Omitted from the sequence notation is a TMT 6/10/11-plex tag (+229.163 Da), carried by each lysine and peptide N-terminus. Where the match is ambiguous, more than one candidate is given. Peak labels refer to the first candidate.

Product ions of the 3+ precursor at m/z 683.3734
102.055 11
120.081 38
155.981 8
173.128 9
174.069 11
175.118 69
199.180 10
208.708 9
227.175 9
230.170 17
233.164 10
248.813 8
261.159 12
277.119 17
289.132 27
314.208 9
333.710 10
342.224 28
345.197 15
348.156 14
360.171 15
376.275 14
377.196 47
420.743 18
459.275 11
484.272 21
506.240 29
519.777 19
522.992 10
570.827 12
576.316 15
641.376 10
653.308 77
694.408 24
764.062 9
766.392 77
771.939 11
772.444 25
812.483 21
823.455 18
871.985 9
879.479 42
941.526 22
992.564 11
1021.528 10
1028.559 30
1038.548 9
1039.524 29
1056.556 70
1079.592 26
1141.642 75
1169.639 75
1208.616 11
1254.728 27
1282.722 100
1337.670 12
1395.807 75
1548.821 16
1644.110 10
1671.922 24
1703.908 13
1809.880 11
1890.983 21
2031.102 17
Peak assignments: b9 = 1282.722; y5 = 653.308; y6 = 766.392; b10 = 1395.807; a8 = 1141.642; b8 = 1169.639; b7 = 1056.556; y1 = 175.118; y3 = 377.196; y7 = 879.479; imm(F) = 120.081; a7 = 1028.559; b7-NH3 = 1039.524; y4 = 506.240; y2-NH3 = 289.132; a9 = 1254.728; y9 = 1079.592; b12 = 1671.922; b4-NH3 = 694.408; b2-NH3 = 484.272; b7-H2O^2+ = 519.777; b5-NH3 = 823.455; b5^2+ = 420.743; internal-FE = 277.119; whole tag = 230.170; b1 = 345.197; b8-H2O^2+ = 576.316; y3-NH3 = 360.171; internal-FEA = 348.156; y14 = 1703.908; y11 = 1337.670; internal-LF = 261.159; b11^2+ = 771.939; y8 = 992.564; imm(E) = 102.055; internal-LF-CO = 233.164; internal-LL-CO = 199.180; b13^2+ = 871.985; b7-H2O = 1038.548; internal-SLL = 314.208; internal-LL = 227.175
Top candidate: DRPIEESLLLFEAMR (99%)
Modifications: only the fixed ones | Theoretical neutral mass: 2047.0975 Da | Intensity explained: 80% | Bonds covered: 12 of 14 | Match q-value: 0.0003 | Protein's organism: Canis lupus | Precursor neutral mass: 2047.098 Da

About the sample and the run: Taxon: Canis lupus familiaris. Sample conditions: strain: MDCK-II. The digest was prepared with trypsin. Measured on Orbitrap Fusion Lumos.